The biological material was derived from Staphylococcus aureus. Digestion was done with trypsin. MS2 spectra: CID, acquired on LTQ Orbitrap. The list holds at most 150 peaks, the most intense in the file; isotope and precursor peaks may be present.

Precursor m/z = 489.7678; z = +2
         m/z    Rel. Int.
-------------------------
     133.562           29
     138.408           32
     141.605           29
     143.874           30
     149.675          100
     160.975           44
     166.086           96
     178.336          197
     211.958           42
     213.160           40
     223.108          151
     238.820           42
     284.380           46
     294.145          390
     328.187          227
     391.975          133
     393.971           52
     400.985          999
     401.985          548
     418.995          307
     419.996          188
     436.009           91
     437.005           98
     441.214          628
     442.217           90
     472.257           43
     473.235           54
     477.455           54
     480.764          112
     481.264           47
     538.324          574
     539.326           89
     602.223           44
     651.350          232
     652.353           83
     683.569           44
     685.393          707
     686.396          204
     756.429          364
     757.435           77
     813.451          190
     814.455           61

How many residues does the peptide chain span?
Length: 9 residues.

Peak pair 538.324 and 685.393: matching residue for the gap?
It works out to 147.069, which fits phenylalanine (F) (residue mass 147.068).

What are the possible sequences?
VLDPLFAGF (secure, 99%)

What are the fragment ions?
166.086 y1
213.160 b2
223.108 y2
294.145 y3
328.187 b3
441.214 y4
442.217 y4 13C
480.764 precursor-H2O^2+
481.264 precursor-H2O^2+ 13C
538.324 b5
539.326 b5 13C
651.350 y6
652.353 y6 13C
685.393 b6
686.396 b6 13C
756.429 b7
757.435 b7 13C
813.451 b8
814.455 b8 13C